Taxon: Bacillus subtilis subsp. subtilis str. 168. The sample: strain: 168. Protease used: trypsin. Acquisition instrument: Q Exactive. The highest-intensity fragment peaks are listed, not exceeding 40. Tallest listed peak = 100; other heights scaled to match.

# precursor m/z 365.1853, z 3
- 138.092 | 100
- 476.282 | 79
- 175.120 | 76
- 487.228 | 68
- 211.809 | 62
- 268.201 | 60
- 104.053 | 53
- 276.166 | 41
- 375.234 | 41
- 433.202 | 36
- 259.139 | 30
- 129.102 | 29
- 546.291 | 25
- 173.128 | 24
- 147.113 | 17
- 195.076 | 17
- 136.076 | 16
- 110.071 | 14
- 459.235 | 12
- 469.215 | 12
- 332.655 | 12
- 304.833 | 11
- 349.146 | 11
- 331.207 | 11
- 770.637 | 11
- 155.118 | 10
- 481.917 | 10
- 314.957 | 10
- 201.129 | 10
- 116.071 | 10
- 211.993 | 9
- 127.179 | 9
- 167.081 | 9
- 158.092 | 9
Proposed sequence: DRQSMTVTR 99%
PTMs: none
Calculated mass: 1092.5346 Da
Precursor error: -0.5 ppm
Bond coverage: 5 of 8
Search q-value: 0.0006
Protein's organism: Bacillus subtilis
Ion assignments: 104.053 [immonium M], 158.092 [y1-NH3], 175.120 [y1], 259.139 [y2-NH3], 276.166 [y2], 375.234 [y3], 469.215 [b4-H2O], 476.282 [y4], 487.228 [b4]